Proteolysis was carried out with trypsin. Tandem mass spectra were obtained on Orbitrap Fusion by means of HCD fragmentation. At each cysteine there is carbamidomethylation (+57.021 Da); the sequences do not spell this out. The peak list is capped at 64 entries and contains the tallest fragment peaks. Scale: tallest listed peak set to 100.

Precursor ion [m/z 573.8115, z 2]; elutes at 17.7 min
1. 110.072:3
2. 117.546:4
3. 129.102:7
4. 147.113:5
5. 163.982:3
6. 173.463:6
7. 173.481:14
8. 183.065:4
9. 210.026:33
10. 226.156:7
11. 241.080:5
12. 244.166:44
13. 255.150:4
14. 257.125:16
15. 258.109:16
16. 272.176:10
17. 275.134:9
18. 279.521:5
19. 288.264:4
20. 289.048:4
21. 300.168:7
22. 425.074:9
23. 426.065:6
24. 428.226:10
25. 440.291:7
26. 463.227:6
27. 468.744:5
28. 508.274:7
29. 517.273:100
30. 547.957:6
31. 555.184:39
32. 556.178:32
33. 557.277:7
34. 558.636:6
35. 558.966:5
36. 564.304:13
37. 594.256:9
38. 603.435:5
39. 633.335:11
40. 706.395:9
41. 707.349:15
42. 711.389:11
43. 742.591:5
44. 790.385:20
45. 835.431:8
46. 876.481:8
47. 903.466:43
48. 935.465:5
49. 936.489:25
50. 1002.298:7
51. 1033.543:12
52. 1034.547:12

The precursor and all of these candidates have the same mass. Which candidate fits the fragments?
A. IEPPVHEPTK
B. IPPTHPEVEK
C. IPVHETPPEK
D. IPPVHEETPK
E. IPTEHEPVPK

The peptide is IPTEHEPVPK (E). Matched ions (b and y): 3 for A, 5 for B, 5 for C, 7 for D and 11 for E.

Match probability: 0.99
Marked peaks:
m/z 147.113: y1
m/z 244.166: y2
m/z 440.291: y4
m/z 706.395: y6
m/z 835.431: y7
m/z 936.489: y8
m/z 468.744: y8²⁺
m/z 1033.543: y9
m/z 517.273: y9²⁺
m/z 707.349: b6
m/z 903.466: b8
m/z 129.102: y1-H2O
m/z 226.156: y2-H2O
m/z 508.274: y9-H2O²⁺
m/z 594.256: int. PTEHE
m/z 110.072: imm. H
m/z 1034.547: y9 iso1